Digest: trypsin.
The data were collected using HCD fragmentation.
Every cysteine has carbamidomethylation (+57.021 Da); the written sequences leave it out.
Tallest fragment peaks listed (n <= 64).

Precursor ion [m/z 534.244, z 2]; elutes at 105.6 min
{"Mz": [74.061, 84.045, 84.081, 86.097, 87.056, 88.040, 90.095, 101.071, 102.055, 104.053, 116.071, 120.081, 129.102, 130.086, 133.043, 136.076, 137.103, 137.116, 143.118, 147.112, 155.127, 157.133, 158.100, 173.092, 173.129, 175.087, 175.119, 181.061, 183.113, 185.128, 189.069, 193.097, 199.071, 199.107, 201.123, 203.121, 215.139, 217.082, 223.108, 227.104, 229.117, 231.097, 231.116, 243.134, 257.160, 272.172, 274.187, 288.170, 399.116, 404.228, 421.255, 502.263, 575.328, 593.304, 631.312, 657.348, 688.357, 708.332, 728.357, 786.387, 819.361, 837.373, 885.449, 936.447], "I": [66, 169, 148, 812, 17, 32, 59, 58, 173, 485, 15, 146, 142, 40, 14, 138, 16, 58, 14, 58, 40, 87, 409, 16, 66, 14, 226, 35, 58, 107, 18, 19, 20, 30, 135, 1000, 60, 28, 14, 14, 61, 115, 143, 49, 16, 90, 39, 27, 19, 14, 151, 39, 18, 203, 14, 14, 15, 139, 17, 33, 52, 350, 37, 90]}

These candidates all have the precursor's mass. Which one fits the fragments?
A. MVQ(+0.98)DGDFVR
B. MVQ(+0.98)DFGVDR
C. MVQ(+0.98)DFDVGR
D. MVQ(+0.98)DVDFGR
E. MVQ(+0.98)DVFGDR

Result: A, MVQ(+0.98)DGDFVR. Matched b and y fragment ions: 8 for A, 6 for B, 6 for C, 6 for D and 6 for E.

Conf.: 99%
Explained peaks: a2 (203.121), immonium M (104.053), y7 (837.373), y1 (175.119), y5 (593.304), y3 (421.255), immonium F (120.081), b2 (231.116), y6 (708.332), VQ(+0.98)-CO internal (201.123), y8 (936.447), VQ(+0.98) internal (229.117), y7-H2O (819.361), y2 (274.187), immonium D (88.040), y2-NH3 (257.160), y3-NH3 (404.228)